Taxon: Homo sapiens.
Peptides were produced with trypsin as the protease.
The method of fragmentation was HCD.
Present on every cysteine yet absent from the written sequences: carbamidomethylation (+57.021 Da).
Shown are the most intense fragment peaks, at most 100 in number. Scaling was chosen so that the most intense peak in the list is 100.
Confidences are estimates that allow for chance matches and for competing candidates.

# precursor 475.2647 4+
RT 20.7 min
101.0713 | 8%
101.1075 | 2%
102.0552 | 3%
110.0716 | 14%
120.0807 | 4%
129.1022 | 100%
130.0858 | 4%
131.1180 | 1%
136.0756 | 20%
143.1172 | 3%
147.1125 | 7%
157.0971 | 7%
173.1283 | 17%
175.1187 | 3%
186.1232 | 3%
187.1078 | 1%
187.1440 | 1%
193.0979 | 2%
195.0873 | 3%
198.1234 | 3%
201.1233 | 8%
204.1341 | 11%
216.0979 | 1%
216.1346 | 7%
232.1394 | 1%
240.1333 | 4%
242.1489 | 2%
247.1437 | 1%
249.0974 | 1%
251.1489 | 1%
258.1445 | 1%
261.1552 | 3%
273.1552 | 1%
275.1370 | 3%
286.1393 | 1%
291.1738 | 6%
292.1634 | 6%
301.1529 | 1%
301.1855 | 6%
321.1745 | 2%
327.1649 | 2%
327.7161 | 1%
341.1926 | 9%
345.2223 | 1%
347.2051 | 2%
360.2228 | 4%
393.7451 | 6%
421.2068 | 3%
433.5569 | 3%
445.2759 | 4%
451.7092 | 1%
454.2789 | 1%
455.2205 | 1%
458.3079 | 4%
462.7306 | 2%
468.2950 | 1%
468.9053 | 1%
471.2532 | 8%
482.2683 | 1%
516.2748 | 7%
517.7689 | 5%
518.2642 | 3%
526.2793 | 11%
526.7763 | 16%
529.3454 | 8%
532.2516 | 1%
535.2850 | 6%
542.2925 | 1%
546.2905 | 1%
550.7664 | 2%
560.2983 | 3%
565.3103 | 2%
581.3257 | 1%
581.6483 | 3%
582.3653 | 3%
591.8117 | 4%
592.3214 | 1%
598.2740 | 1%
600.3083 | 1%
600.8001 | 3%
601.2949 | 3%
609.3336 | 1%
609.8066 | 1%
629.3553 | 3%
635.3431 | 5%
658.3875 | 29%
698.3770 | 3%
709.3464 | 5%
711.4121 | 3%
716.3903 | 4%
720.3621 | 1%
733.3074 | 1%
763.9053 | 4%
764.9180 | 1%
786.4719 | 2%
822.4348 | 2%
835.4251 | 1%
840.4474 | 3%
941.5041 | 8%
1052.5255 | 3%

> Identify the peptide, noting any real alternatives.
GVSKGSISIQTEEKIHGK (very strong)

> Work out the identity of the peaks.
[(101.0713, "Imm-Q"), (101.1075, "Imm-K"), (102.0552, "Imm-E"), (110.0716, "Imm-H"), (129.1022, "a2"), (130.0858, "y1-NH3"), (147.1125, "y1"), (157.0971, "b2"), (173.1283, "int(SI-CO)"), (186.1232, "y2-H2O"), (187.1078, "y2-NH3"), (195.0873, "int(HG)"), (201.1233, "int(SI)"), (204.1341, "y2"), (216.1346, "a3"), (240.1333, "int(EK-H2O)"), (242.1489, "int(IQ)"), (251.1489, "int(IH)"), (258.1445, "int(EK)"), (273.1552, "int(SKG)"), (341.1926, "y3"), (347.2051, "y6-H2O++"), (454.2789, "y4"), (471.2532, "y8++"), (482.2683, "b14+++"), (516.2748, "b6"), (526.2793, "y9-H2O++"), (526.7763, "y9-NH3++"), (535.2850, "y9++"), (581.3257, "y16+++"), (582.3653, "y5"), (629.3553, "b7"), (635.3431, "y11++"), (698.3770, "b8-H2O"), (711.4121, "y6"), (716.3903, "b8"), (763.9053, "y14++"), (822.4348, "y7-H2O"), (840.4474, "y7"), (941.5041, "y8"), (1052.5255, "y9-NH3")]

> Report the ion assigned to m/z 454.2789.
The signal at m/z 454.2789 corresponds to y4, namely the last 4 residues (IHGK), charge 1+.

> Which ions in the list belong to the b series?
b2, b6, b7, b8 and b14.

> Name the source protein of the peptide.
Semenogelin-2 (SEMG2, Q02383), residues 428 to 445.